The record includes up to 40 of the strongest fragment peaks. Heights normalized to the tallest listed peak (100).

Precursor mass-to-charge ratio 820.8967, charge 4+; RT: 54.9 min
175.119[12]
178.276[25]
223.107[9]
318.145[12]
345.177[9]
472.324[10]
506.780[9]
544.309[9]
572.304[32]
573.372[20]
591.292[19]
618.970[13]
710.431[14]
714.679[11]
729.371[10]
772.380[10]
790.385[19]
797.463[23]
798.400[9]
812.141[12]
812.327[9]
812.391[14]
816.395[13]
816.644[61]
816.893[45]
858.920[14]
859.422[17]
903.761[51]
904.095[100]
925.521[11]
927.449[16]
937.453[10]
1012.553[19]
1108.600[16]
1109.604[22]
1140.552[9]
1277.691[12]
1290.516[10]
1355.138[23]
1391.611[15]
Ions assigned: y(1) = 175.12, y(4) = 472.32, y(5) = 573.37, y(6) = 710.43, y(7) = 797.46, y(8) = 925.52, y(9) = 1012.55, y(9)^2 = 506.78, y(13)^2 = 729.37, y(15)^2 = 858.92, y(16)^2 = 927.45, y(23)^2 = 1355.14, y(23)^3 = 903.76, b(3) = 345.18, b(5) = 572.30, b(7) = 798.40, b(10) = 1140.55, a(5) = 544.31, p-H2O^4 = 816.40, p-NH3^4 = 816.64, p-NH3^4 iso1 = 816.89, y(15)^2 iso1 = 859.42, y(23)^3 iso1 = 904.10
Match: KTDQVPEINDWTHC[Carbamidomethyl]VETSQSQSHTLAIR 99%
PTMs: carbamidomethylation on C14
Precursor error: -0.0 ppm
Explained intensity: 69%
Bonds covered: 14 of 27
Order not fixed by the main ion series: K1-D3, Q4-V5, P6-E7, I8-D10, W11-T12, C14-V15, E16-Q19, L25-I27

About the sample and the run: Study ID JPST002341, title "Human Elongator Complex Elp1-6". The sample derives from Homo sapiens. Conditions of this sample: material: purified recombinant Elongator complex ELP1-6 (expressed in insect cells); treatment: sulfo-SDA photo-crosslinking; extract: tryptic peptides of crosslinked complex gel band; fraction: size exclusion fraction 12. Protease for the digest: trypsin. Run on Orbitrap Fusion Lumos.